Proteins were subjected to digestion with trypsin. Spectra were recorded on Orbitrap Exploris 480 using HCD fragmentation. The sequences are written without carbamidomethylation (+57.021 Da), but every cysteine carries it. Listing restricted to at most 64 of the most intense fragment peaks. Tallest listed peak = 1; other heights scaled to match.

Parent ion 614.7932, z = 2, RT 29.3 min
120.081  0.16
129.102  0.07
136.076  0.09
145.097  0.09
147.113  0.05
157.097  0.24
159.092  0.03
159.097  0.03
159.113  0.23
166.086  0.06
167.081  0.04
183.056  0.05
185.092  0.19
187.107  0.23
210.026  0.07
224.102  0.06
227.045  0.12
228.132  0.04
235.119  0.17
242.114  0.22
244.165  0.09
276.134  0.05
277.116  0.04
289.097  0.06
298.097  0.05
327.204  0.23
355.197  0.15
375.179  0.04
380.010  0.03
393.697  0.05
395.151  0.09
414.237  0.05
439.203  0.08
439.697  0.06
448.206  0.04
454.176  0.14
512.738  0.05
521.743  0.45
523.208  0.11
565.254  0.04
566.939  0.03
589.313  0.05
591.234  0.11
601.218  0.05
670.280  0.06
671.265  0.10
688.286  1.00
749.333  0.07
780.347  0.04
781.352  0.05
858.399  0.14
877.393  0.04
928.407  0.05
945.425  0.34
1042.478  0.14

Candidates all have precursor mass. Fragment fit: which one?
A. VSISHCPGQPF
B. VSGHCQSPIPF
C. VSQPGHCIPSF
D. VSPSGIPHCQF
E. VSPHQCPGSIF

Choice D (VSPSGIPHCQF). Compare the matched b and y ions: 6 for A, 5 for B, 5 for C, 10 for D and 6 for E.

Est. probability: 0.99
Identified fragments: 120.08 = immonium F | 157.10 = int. SP-CO | 159.11 = a2 | 166.09 = y1 | 167.08 = int. SP-H2O | 185.09 = int. SP | 187.11 = b2 | 224.10 = int. PSG-H2O | 235.12 = int. PH | 242.11 = int. PSG | 276.13 = y2-H2O | 277.12 = y2-NH3 | 289.10 = int. CQ | 298.10 = int. HC | 355.20 = int. PSGI | 395.15 = int. PHC | 454.18 = y3 | 512.74 = y9-H2O^2 | 521.74 = y9^2 | 523.21 = int. PHCQ | 565.25 = y10^2 | 589.31 = int. PSGIPH | 591.23 = y4 | 671.27 = y5-NH3 | 688.29 = y5 | 858.40 = y7 | 928.41 = y8-NH3 | 945.43 = y8 | 1042.48 = y9